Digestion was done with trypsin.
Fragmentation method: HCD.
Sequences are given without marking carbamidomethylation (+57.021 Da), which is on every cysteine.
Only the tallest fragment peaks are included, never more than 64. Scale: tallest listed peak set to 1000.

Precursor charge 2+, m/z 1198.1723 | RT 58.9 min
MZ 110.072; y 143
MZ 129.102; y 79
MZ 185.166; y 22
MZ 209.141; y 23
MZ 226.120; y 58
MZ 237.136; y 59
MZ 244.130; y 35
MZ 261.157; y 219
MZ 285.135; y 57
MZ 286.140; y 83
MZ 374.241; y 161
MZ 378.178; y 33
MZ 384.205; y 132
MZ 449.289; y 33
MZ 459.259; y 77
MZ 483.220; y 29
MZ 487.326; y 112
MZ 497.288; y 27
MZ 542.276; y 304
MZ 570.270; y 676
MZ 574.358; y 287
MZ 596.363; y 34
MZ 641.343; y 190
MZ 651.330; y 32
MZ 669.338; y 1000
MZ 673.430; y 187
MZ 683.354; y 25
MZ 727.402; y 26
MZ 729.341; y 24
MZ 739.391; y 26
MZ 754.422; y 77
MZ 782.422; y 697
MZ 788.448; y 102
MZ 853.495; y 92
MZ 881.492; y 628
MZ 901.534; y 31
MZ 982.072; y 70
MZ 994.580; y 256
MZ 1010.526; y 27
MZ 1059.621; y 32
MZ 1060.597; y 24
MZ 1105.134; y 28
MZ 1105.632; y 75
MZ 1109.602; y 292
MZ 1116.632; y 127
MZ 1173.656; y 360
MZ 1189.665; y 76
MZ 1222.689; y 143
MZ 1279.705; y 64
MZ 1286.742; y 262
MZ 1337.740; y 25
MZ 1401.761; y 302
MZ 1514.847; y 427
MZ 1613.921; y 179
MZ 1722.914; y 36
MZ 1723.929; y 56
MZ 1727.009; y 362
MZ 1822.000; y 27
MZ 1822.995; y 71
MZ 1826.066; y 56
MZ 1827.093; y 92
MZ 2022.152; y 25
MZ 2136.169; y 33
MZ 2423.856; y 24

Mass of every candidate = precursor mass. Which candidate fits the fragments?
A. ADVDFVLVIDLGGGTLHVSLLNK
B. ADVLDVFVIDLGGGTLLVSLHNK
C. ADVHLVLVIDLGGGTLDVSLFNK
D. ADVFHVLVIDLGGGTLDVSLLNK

Which one? D, ADVFHVLVIDLGGGTLDVSLLNK. Count the b and y ions that match: 9 for A, 3 for B, 3 for C and 29 for D.

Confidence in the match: 99%
Explained peaks: 110.072 = H immonium; 129.102 = y1-H2O; 209.141 = HV-CO internal; 237.136 = HV internal; 244.130 = y2-NH3; 261.157 = y2; 285.135 = FH internal; 286.140 = b3; 374.241 = y3; 384.205 = VFH internal; 449.289 = HVLV internal; 487.326 = y4; 497.288 = FHVL internal; 542.276 = a5; 570.270 = b5; 574.358 = y5; 641.343 = a6; 651.330 = b6-H2O; 669.338 = b6; 673.430 = y6; 782.422 = b7; 788.448 = y7; 853.495 = a8; 881.492 = b8; 901.534 = y8; 982.072 = y19++; 994.580 = b9; 1059.621 = y10; 1105.134 = y21++; 1109.602 = b10; 1116.632 = y11; 1173.656 = y12; 1189.665 = parent-NH3++; 1222.689 = b11; 1279.705 = b12; 1286.742 = y13; 1401.761 = y14; 1514.847 = y15; 1613.921 = y16; 1722.914 = b17; 1723.929 = b17 isotope; 1727.009 = y17; 1822.000 = b18; 1826.066 = y18